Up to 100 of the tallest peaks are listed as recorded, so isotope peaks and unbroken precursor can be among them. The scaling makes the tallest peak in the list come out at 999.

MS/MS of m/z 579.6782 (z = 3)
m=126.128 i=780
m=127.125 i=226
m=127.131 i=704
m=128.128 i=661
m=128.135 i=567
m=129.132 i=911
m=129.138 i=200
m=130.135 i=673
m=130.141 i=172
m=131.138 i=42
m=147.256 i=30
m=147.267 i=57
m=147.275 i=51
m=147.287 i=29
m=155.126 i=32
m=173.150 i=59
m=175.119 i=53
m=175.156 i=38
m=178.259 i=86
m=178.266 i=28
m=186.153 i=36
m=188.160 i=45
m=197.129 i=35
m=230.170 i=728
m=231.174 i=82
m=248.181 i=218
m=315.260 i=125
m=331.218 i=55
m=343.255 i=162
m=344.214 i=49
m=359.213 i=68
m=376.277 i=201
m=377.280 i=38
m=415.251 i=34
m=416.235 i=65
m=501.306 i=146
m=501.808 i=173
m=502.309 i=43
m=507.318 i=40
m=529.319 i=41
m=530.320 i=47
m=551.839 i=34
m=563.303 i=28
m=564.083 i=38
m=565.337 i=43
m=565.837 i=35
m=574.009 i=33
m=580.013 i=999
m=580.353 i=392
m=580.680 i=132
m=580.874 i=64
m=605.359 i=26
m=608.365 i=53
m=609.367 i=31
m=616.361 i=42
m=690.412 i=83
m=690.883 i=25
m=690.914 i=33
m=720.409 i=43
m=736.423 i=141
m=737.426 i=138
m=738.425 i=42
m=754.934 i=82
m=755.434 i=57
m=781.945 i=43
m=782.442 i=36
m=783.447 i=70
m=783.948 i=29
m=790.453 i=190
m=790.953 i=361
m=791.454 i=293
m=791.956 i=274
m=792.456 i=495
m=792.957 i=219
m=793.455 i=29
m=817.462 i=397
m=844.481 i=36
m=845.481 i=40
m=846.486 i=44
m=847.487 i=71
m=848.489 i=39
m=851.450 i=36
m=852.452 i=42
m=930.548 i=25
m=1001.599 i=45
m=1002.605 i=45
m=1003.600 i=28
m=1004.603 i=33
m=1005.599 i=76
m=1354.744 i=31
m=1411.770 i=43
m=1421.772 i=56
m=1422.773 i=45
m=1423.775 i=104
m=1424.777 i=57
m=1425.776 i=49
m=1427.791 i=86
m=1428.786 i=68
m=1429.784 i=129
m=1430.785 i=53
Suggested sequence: [+229.1629]-EGIK[+229.1629]DGATMK[+229.1629] (0.99)
Precursor mass error: +1.0 ppm
Share of listed intensity explained: 50%
Residues the ladder does not order: G6-A7
Fragment matches: 126.128 is reporter; 127.125 is reporter; 127.131 is reporter; 128.128 is reporter; 128.135 is reporter; 129.132 is reporter; 129.138 is reporter; 130.135 is reporter; 130.141 is reporter; 131.138 is reporter; 230.170 is tag ion; 231.174 is tag ion M+1; 331.218 is a1; 359.213 is b1; 376.277 is y1; 377.280 is y1 M+1; 416.235 is b2; 501.306 is b5^2+; 501.808 is b5^2+ M+1; 502.309 is b5^2+ M+2; 507.318 is y2; 529.319 is b3; 565.337 is b7^2+; 565.837 is b7^2+ M+1; 608.365 is y3; 609.367 is y3 M+1; 736.423 is y5; 851.450 is y6; 1001.599 is b5; 1002.605 is b5 M+1; 1003.600 is b5 M+2; 1004.603 is b5 M+3

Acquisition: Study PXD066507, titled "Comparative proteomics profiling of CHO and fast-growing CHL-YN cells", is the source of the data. The analysed material came from Cricetulus griseus. The peptides come from proteins digested with trypsin. Data were collected with HCD fragmentation on Orbitrap Fusion Lumos.